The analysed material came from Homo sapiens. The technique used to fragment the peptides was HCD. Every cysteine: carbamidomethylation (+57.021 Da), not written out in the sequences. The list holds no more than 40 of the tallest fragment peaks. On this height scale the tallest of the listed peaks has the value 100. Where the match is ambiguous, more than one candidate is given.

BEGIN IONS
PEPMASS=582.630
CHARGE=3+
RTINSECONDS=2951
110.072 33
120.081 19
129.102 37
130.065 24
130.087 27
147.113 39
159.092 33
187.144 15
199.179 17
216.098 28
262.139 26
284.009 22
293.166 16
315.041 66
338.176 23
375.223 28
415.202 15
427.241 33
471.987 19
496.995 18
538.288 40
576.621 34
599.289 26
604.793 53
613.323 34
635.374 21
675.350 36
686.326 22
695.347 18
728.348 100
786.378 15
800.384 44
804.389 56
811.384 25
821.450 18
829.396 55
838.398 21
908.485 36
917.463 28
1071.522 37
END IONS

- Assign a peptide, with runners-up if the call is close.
  RVGGGWDTLEHYLDK, 90%

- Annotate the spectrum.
  110.072 -> H immonium | 120.081 -> b2-17^2+ | 129.102 -> y1-18 | 130.087 -> y1-17 | 147.113 -> y1 | 159.092 -> W immonium | 262.139 -> y2 | 338.176 -> y5^2+ | 375.223 -> y3 | 415.202 -> b8^2+ | 427.241 -> b5 | 538.288 -> y4 | 576.621 -> parent-18^3+ | 604.793 -> b11^2+ | 613.323 -> b6 | 675.350 -> y5 | 686.326 -> b12^2+ | 728.348 -> b7 | 786.378 -> y6-18 | 800.384 -> b14^2+ | 804.389 -> y6 | 811.384 -> b8-18 | 829.396 -> b8 | 1071.522 -> b10

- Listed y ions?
  y1, y2, y3, y4, y5 and y6.

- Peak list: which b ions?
  b5, b6, b7, b8, b10, b11, b12 and b14.

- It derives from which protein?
  GAS2-like protein 1 (GAS2L1, Q99501), residues 256 to 270.